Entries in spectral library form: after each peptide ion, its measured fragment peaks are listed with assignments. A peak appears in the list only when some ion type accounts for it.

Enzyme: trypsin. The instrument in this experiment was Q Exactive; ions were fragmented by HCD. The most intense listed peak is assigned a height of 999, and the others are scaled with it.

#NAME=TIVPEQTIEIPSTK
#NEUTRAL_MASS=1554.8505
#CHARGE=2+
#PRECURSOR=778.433
187.144: I = 999 <a2>, 215.139: I = 777 <b2>, 432.246: I = 660 <y4>, 355.161: I = 294 <PEQ internal>,
227.103: I = 233 <PE internal>, 129.102: I = 211 <y1-H2O>, 199.108: I = 199 <PE-CO internal>, 698.333: I = 173 <PEQTIE internal>,
545.329: I = 130 <y5>, 456.209: I = 113 <PEQT internal>, 147.113: I = 109 <y1>, 674.373: I = 96 <y6>,
248.161: I = 91 <y2>, 888.505: I = 81 <y8>, 1242.659: I = 72 <y11>, 130.086: I = 70 <y1-NH3>,
414.236: I = 68 <y4-H2O>, 454.230: I = 58 <VPEQ internal>, 787.457: I = 58 <y7>, 472.241: I = 54 <EQTI internal>,
1016.564: I = 53 <y9>, 569.293: I = 53 <PEQTI internal>, 212.103: I = 52 <QT-H2O internal>, 335.194: I = 49 <y3>,
621.833: I = 47 <y11^2+>, 344.182: I = 46 <TIE internal>, 1145.608: I = 40 <y10>, 243.132: I = 38 <IE internal>,
326.172: I = 38 <VPE internal>, 197.129: I = 37 <b2-H2O>, 999.540: I = 37 <y9-NH3>, 230.150: I = 34 <y2-H2O>,
230.115: I = 32 <QT internal>
//
Est. probability: 99%